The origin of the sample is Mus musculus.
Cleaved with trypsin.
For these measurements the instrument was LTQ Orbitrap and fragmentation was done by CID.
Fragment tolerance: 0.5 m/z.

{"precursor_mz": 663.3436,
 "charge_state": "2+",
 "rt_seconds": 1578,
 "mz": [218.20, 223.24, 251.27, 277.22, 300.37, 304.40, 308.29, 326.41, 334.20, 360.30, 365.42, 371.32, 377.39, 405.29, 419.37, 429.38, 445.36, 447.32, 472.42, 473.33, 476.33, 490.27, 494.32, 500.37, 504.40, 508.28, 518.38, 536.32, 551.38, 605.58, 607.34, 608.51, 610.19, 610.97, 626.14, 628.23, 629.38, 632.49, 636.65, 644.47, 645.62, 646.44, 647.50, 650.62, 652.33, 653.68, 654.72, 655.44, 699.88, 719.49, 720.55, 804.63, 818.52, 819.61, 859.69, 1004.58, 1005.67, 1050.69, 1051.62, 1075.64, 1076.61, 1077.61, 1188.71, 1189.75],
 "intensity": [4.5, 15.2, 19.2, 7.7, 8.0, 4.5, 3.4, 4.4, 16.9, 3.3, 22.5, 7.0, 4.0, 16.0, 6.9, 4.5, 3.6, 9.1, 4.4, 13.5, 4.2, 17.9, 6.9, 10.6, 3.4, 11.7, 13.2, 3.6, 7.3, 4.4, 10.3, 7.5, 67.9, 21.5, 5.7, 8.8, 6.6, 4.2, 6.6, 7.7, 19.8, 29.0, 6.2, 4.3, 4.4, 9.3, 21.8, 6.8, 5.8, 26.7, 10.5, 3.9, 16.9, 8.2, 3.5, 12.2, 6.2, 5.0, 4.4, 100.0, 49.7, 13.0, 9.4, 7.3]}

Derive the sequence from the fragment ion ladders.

The 2+ precursor at m/z 663.3436 corresponds to a neutral mass of 1324.673 Da.

y series, reading in from the C-terminus, initial value water plus a proton (19.018):
y? 504.40: +485.38 = a stretch that the mass alone does not identify
y? 632.49: +128.09 = K/Q
y? 719.49: +87.00 = S
y? 818.52: +99.03 = V
y? 1004.58: +186.06 = E(+57.02)
y? 1075.64: +71.06 = A
y? 1188.71: +113.07 = L/I
Last y ion to MH+: 136.97 = H

The b series is read from the N-terminus and starts from a proton (1.007):
b2 251.27: +250.26 = a gap, perhaps H + L/I, or S + Y
b4 508.28: +257.01 = a gap, perhaps A + W, or C(+57.02) + P, or E + K/Q, or R + T
b5 607.34: +99.06 = V
b? 1050.69: +443.35 = a stretch that the mass alone does not identify
Delta mass, final b ion to full peptide (MH+ minus water): 256.98 = a gap, perhaps A + W, or C(+57.02) + P, or E + K/Q, or R + T

Across the two ladders, b 1050.69 to the complement of y 504.40: 228.40 = a gap, perhaps D + L/I, or E + V, or M + P, or N + N

Result: HLAE(+57.02)VS(K/Q){228.40}{256.98}, incomplete where a mass is shown. L = Leu or Ile.

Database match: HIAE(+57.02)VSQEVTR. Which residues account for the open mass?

228.40 = EV (calculated 228.111)
256.98 = TR (calculated 257.149)
Calculated mass 1324.674 Da; observed 1324.673 Da.

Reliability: 0.90
Peak identities:
y(4)	504.40
y(5) +Q	632.49
y(6) +S	719.49
y(6)²⁺	360.30
y(7) +V	818.52
y(8) +E(+57.02)	1004.58
y(9) +A	1075.64
y(10) +I	1188.71
b(2) +HI	251.27
b(4) +AE(+57.02)	508.28
b(5) +V	607.34
b(9)	1050.69
b(4)-H2O	490.27
a(2)	223.24
prec-H2O²⁺	654.72
y(6) M+1	720.55
y(7) M+1	819.61
y(8) M+1	1005.67
y(9) M+1	1076.61
y(10) M+1	1189.75